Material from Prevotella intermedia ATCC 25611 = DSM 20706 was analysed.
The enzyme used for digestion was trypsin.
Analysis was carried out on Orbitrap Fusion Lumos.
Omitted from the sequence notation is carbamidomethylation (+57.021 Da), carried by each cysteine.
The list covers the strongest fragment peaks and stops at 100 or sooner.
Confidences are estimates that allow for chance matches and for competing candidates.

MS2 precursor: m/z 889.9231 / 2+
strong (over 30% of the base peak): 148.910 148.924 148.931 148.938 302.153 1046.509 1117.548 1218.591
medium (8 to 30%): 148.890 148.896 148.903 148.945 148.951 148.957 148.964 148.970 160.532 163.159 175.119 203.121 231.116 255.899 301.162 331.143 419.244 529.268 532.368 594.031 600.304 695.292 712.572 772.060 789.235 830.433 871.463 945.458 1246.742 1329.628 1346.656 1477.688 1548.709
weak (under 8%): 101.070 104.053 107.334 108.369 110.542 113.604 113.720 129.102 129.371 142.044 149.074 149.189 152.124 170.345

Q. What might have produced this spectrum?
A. MVAMQTATDNADELLR
Match probability: 99%

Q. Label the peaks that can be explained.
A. 101.070 immonium Q, 104.053 immonium M, 175.119 y1, 203.121 a2, 231.116 b2, 302.153 b3, 331.143 internal AMQ, 830.433 y7, 945.458 y8, 1046.509 y9, 1117.548 y10, 1218.591 y11, 1329.628 y12-NH3, 1346.656 y12, 1477.688 y13, 1548.709 y14

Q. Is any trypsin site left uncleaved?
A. Missed sites: 0.

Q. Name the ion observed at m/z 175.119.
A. mz=175.119; ion=y1; description=the last residue (R), charge 1+

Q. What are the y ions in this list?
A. y1, y7, y8, y9, y10, y11, y12, y13 and y14.